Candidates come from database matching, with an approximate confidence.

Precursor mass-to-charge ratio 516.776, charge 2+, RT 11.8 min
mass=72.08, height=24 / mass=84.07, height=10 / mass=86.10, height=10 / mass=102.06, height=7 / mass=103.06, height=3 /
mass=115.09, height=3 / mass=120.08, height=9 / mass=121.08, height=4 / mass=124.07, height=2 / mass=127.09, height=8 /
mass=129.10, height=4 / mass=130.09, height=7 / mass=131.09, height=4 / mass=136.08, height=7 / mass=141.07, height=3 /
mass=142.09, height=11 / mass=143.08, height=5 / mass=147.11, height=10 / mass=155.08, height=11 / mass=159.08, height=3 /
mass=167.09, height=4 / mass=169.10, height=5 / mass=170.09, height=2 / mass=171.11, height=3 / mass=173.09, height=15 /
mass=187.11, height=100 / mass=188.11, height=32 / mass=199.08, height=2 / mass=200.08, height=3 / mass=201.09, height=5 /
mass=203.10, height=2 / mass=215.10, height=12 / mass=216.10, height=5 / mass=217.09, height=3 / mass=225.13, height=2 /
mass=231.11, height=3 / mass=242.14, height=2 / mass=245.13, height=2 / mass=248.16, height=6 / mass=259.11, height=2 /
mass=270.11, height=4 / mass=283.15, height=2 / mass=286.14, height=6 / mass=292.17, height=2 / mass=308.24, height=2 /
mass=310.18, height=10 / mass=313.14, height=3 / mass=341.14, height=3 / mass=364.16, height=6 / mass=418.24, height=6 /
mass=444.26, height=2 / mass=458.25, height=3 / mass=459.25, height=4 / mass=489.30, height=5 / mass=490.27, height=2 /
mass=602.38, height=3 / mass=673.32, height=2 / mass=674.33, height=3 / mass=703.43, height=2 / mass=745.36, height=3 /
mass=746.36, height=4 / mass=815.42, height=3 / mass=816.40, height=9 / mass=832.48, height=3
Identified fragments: 173.09 is a2 | 147.11 is y1 | 86.10 is immonium L/I | 102.06 is immonium E | 130.09 is y1-NH3 | 248.16 is y2 | 489.30 is y5 | 201.09 is b2 | 129.10 is y1-H2O | 602.38 is y6 | 832.48 is y8 | 703.43 is y7
Candidates:
* AEETLAGLTK [90%]
Modified residues: none
Molecular formula: C44H77N11O17
Theoretical neutral mass: 1031.5499 Da
Matched intensity: 17%
Backbone bonds with an ion: 6 of 9
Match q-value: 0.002
Source protein: Tektin (408558, A0A7M7R6A2)
Location: 425-434
Organism: Apis mellifera
Cleavage: one end was not made by the enzyme

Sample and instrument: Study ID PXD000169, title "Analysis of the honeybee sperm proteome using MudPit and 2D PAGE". Organism of origin: Apis mellifera. Sample conditions: material: sperm; time: adult male, 2-3 weeks after emergence; method: MudPIT, strong cation exchange then C18, Agilent QTOF. Digested with trypsin.